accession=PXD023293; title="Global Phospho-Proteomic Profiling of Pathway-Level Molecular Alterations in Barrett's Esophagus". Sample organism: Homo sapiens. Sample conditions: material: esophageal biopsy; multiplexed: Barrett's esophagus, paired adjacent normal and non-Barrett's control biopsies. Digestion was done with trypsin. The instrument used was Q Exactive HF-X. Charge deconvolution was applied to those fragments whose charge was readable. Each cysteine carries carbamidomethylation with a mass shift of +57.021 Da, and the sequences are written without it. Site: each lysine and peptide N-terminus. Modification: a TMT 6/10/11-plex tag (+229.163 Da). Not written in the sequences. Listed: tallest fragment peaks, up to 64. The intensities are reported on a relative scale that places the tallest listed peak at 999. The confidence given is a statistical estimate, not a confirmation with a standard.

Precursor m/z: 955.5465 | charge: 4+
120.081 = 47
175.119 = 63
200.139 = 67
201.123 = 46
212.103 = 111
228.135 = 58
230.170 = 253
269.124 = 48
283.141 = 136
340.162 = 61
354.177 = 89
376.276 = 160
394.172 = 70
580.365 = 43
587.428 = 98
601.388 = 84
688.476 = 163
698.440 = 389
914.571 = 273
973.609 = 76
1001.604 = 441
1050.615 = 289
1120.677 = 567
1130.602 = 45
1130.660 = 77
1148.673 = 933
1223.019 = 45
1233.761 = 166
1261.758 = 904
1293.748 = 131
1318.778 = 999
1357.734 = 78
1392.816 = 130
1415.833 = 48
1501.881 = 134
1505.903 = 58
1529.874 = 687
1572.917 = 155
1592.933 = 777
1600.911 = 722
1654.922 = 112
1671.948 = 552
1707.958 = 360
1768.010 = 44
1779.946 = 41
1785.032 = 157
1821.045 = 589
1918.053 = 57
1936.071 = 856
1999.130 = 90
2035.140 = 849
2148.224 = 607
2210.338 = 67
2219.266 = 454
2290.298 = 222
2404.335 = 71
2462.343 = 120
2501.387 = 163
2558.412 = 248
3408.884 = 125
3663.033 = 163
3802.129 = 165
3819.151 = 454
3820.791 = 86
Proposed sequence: KTPESFLGPNAALVDLDSLVSRPGPTPPGAK
Posterior probability: 0.99
Lower-ranked matches: none close
Mods: only the fixed ones; Precursor error: +0.5 ppm; Share of listed intensity explained: 92%; Bond coverage: 23 of 30; From protein: Epsin-1 (EPN1, Q9Y6I3); Observed mass: 3818.157 Da
Annotation:
120.081 = 47 [imm F]
175.119 = 63 [?]
200.139 = 67 [?]
201.123 = 46 [internal-SL]
212.103 = 111 [internal-PN]
228.135 = 58 [?]
230.170 = 253 [intact tag]
269.124 = 48 [internal-GPN]
283.141 = 136 [internal-PNA]
340.162 = 61 [internal-GPNA]
354.177 = 89 [internal-PNAA]
376.276 = 160 [y1]
394.172 = 70 [?]
580.365 = 43 [?]
587.428 = 98 [b1]
601.388 = 84 [y4]
688.476 = 163 [b2]
698.440 = 389 [y5]
914.571 = 273 [b4]
973.609 = 76 [a5]
1001.604 = 441 [b5]
1050.615 = 289 [y9]
1120.677 = 567 [a6]
1130.602 = 45 [?]
1130.660 = 77 [b6-H2O]
1148.673 = 933 [b6]
1223.019 = 45 [?]
1233.761 = 166 [a7]
1261.758 = 904 [b7]
1293.748 = 131 [y11]
1318.778 = 999 [b8]
1357.734 = 78 [?]
1392.816 = 130 [y12]
1415.833 = 48 [b9]
1501.881 = 134 [a10]
1505.903 = 58 [y13]
1529.874 = 687 [b10]
1572.917 = 155 [a11]
1592.933 = 777 [y14]
1600.911 = 722 [b11]
1654.922 = 112 [b12-NH3]
1671.948 = 552 [b12]
1707.958 = 360 [y15]
1768.010 = 44 [b13-NH3]
1779.946 = 41 [?]
1785.032 = 157 [b13]
1821.045 = 589 [y16]
1918.053 = 57 [y17-H2O]
1936.071 = 856 [y17]
1999.130 = 90 [b15]
2035.140 = 849 [y18]
2148.224 = 607 [y19]
2210.338 = 67 [?]
2219.266 = 454 [y20]
2290.298 = 222 [y21]
2404.335 = 71 [y22]
2462.343 = 120 [?]
2501.387 = 163 [y23]
2558.412 = 248 [y24]
3408.884 = 125 [?]
3663.033 = 163 [?]
3802.129 = 165 [?]
3819.151 = 454 [precursor]
3820.791 = 86 [?]